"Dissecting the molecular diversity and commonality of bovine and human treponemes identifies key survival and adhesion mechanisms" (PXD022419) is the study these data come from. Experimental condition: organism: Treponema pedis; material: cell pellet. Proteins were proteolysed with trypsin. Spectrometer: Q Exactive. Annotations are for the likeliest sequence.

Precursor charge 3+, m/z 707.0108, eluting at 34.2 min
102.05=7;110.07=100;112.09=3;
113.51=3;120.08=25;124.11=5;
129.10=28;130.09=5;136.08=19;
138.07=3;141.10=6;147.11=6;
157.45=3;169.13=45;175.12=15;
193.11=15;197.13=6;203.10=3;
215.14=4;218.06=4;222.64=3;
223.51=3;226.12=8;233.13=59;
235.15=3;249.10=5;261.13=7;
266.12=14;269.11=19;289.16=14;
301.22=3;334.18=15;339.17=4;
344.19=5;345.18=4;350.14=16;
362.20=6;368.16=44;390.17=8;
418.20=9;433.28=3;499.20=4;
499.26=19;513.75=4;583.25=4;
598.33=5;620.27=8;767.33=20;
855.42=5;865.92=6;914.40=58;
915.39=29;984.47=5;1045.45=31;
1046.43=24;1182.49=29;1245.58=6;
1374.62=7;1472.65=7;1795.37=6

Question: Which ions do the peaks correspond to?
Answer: 102.05 = immonium E; 110.07 = immonium H; 120.08 = immonium F; 129.10 = y1-H2O; 130.09 = y1-NH3; 147.11 = y1; 197.13 = b2-CH4SO; 233.13 = a2; 261.13 = b2; 344.19 = y3-H2O; 362.20 = y3; 390.17 = b3; 499.26 = y4; 598.33 = y5; 855.42 = y7; 984.47 = y8; 1245.58 = y10; 1374.62 = y11

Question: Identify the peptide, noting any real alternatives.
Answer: M(ox)IELNKENFEQEVHQSK
Probability: 99%
Further peaks fit a co-eluting peptide: TEHMFFSDENR/2 at m/z 706.80, with 175.12 = y1; 289.16 = y2; 368.16 = b3; 418.20 = y3; 499.20 = b4; 767.33 = y6; 1182.49 = y9